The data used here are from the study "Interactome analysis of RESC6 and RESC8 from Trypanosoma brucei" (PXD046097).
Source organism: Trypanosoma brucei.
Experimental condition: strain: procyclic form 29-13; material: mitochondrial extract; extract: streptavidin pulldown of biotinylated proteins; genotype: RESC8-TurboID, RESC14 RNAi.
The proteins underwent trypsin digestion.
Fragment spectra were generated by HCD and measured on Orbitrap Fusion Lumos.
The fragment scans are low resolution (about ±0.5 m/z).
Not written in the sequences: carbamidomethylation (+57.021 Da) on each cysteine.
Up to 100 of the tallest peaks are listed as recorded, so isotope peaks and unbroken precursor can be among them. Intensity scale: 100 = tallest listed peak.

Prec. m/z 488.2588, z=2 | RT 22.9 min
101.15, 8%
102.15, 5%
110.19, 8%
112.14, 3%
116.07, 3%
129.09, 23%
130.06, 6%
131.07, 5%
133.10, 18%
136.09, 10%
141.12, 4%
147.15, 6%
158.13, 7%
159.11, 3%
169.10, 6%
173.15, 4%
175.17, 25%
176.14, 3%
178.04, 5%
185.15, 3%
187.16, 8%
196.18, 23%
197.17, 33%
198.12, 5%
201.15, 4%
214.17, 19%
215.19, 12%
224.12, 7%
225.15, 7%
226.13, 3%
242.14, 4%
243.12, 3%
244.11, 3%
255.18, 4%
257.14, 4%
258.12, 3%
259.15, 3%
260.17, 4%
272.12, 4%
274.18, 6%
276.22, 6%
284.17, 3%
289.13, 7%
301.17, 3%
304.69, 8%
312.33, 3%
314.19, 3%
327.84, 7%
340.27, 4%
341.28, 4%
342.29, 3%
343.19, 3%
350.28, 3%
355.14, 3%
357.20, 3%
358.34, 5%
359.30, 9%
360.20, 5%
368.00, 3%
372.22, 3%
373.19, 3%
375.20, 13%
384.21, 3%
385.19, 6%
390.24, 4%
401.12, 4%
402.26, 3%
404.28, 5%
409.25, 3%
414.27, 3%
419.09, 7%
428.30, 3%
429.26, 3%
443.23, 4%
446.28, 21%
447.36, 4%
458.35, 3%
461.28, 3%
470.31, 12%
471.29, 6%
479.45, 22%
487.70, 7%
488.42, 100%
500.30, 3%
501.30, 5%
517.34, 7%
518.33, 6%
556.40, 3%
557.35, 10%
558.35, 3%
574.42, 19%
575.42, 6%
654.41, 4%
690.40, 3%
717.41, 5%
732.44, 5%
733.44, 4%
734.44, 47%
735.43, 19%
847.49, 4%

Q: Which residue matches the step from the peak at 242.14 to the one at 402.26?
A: Gap: 160.12 | Match: cysteine (C) with carbamidomethylation | Residue mass: 160.03

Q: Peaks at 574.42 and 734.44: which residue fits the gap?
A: Here the gap is 160.02, a match for cysteine (C) with carbamidomethylation with its residue mass of 160.03.

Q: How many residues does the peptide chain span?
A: It has 8 residues.

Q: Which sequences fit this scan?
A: QICQATVR (confidence 99%)

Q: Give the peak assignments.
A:
734.44,y6
175.17,y1
479.45,precursor-H2O++
446.28,y4
574.42,y5
214.17,a2
735.43,y6 isotope
375.20,y3
557.35,y5-NH3
101.15,a1
225.15,b2-NH3
158.13,y1-NH3
385.19,b3-NH3
274.18,y2
575.42,y5 isotope
717.41,y6-NH3
447.36,y4 isotope
847.49,y7
242.14,b2
558.35,y5-NH3 isotope
384.21,b3-H2O
402.26,b3
556.40,y5-H2O
428.30,y4-H2O

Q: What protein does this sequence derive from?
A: Dynein intermediate chain, putative (Tb11.02.2640, Q385R8), residues 376 to 383.

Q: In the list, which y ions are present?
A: y1, y2, y3, y4, y5, y6 and y7.